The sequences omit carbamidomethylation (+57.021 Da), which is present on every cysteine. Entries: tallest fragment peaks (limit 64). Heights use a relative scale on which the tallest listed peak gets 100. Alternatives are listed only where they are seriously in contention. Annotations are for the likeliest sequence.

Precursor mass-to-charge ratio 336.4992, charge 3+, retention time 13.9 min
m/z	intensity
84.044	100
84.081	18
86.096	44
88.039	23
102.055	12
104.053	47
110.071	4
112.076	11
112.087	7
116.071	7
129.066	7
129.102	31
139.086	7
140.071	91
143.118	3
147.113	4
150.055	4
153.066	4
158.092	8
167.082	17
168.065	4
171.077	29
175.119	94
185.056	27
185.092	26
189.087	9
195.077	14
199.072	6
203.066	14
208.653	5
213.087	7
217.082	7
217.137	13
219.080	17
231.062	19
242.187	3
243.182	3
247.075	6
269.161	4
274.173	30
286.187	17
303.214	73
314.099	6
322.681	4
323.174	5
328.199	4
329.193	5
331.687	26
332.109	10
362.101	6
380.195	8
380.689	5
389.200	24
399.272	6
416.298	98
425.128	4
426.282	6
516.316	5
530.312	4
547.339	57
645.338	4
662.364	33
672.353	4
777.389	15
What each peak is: y1 at 175.119; y2 at 303.214; y3 at 416.298; y3^2+ at 208.653; y4 at 547.339; y4^2+ at 274.173; y5 at 662.364; y5^2+ at 331.687; y6 at 777.389; y6^2+ at 389.200; y1-NH3 at 158.092; y2-NH3 at 286.187; y3-NH3 at 399.272; y4-NH3 at 530.312; y5-NH3 at 645.338; y5-H2O^2+ at 322.681; y5-NH3^2+ at 323.174; y6-H2O^2+ at 380.195; y6-NH3^2+ at 380.689; b2-H2O at 213.087; a1 at 102.055; int. TD-CO at 189.087; int. TD-H2O at 199.072; int. DD-CO at 203.066; int. TD at 217.082; int. DM-CO at 219.080; int. DD at 231.062; int. IK at 242.187; int. DM at 247.075; int. TDD-H2O at 314.099; int. TDD at 332.109; int. DDM at 362.101; imm E-H2O at 84.044; imm K-NH3 at 84.081; imm L/I at 86.096; imm D at 88.039; imm M at 104.053; imm R-NH3 at 112.087
Candidate: ETDDMIKR
Assignment confidence: confident, 99%
Lower-ranked matches: none
Formula: C40H70N12O16S
Monoisotopic mass: 1006.4753 Da
Mass error: +0.4 ppm
Share of listed intensity explained: 72%
Bonds covered: 6 of 7
Measured neutral mass: 1006.476 Da
Residues whose order the peaks leave open: E1-T2

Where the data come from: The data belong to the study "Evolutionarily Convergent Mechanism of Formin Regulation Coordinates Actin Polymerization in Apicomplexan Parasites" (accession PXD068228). Organism: Toxoplasma gondii ME49. Experimental condition: strain: ME49; extract: in-gel tryptic digest. The protein sample was treated with trypsin for digestion. Recorded on Orbitrap Eclipse.